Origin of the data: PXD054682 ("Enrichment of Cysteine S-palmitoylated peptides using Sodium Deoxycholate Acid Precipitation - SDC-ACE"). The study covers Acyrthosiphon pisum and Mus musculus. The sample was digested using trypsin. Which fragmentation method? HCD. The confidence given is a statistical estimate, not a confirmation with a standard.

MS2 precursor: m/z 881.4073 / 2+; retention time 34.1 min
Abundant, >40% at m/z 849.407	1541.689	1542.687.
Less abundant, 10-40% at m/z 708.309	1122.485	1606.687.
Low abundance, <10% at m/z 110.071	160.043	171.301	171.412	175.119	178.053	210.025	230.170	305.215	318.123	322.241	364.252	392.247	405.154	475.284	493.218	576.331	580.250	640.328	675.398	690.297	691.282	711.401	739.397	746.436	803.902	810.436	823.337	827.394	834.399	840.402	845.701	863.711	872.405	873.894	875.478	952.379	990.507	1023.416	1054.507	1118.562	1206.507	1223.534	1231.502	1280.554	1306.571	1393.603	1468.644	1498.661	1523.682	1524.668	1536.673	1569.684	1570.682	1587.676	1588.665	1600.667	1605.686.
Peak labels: y1+ 175.119 | intact tag 305.215 | y2-NH3+ 318.123 | a1+ 364.252 | b1+ 392.247 | y3-NH3+ 405.154 | b2-CH4SO+ 475.284 | y4+ 493.218 | b3-CH4SO+ 576.331 | y5+ 580.250 | b3+ 640.328 | b4-CH4SO+ 675.398 | y6-H2O+ 690.297 | y6-NH3+ 691.282 | y6+ 708.309 | a4+ 711.401 | b4+ 739.397 | b5-CH4SO+ 746.436 | b5+ 810.436 | y7+ 823.337 | prec-CH4SO++ 849.407 | prec-H2O++ 872.405 | b6-CH4SO+ 875.478 | y8+ 952.379 | b7-CH4SO+ 990.507 | y9+ 1023.416 | b7+ 1054.507 | b8-CH4SO+ 1118.562 | y10+ 1122.485 | y11-NH3+ 1206.507 | y11+ 1223.534 | y12-CH4SO+ 1306.571 | b12-H2O+ 1569.684 | b12-NH3+ 1570.682
Interpretation: [+304.2071]-SM[+15.9949]TVAEDQSASC[+57.0215]R, 0.99
Theoretical neutral mass: 1760.7994 Da | Share of listed intensity explained: 53% | Backbone bonds with an ion: 10 of 12 | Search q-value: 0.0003 | Neutral mass: 1760.800 Da